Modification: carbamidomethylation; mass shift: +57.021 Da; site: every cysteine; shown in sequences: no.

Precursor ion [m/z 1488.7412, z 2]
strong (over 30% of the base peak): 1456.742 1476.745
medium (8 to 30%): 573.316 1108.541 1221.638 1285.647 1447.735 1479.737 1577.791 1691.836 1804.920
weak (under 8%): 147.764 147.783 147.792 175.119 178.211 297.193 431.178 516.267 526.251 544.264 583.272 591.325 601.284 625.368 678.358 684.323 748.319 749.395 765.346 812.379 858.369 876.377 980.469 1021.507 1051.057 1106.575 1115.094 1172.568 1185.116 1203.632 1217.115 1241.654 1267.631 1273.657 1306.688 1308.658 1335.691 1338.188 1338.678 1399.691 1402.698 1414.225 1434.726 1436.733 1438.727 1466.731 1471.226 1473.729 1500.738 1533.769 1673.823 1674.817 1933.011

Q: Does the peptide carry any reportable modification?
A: Yes. Modification list: oxidation on M7 and oxidation on W25.

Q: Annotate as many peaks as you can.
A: [(175.119, "y1"), (297.193, "int PAK"), (431.178, "b4"), (516.267, "a5"), (526.251, "b5-H2O"), (544.264, "b5"), (573.316, "y4-H2O"), (583.272, "b6-H2O"), (591.325, "y4"), (601.284, "b6"), (625.368, "int PAKINT"), (678.358, "y5"), (684.323, "b7-CH4SO"), (748.319, "b7"), (749.395, "y6"), (812.379, "b8-CH4SO"), (858.369, "b8-H2O"), (876.377, "b8"), (980.469, "b10-CH4SO"), (1021.507, "y9"), (1051.057, "y20++"), (1106.575, "y21-NH3++"), (1108.541, "y10"), (1115.094, "y21++"), (1172.568, "b11"), (1185.116, "y23-CH4SO++"), (1217.115, "y23++"), (1221.638, "b12-CH4SO"), (1241.654, "y24-CH4SO++"), (1267.631, "b12-H2O"), (1273.657, "y24++"), (1285.647, "b12"), (1308.658, "y12"), (1335.691, "b13-CH4SO"), (1338.188, "y25++"), (1399.691, "b13"), (1402.698, "y26++"), (1436.733, "b14-CH4SO"), (1456.742, "p-CH4SO++"), (1476.745, "y14"), (1479.737, "p-H2O++"), (1500.738, "b14"), (1577.791, "y15"), (1673.823, "y16-H2O"), (1674.817, "y16-NH3"), (1691.836, "y16"), (1804.920, "y17"), (1933.011, "y18")]

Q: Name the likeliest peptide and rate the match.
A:
1. TAEELGM[Oxidation]QPAKINTPASLSGSQASW[Oxidation]TLR, 99%

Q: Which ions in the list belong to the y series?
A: y1, y4, y5, y6, y9, y10, y12, y14, y15, y16, y17, y18, y20, y21, y23, y24, y25 and y26.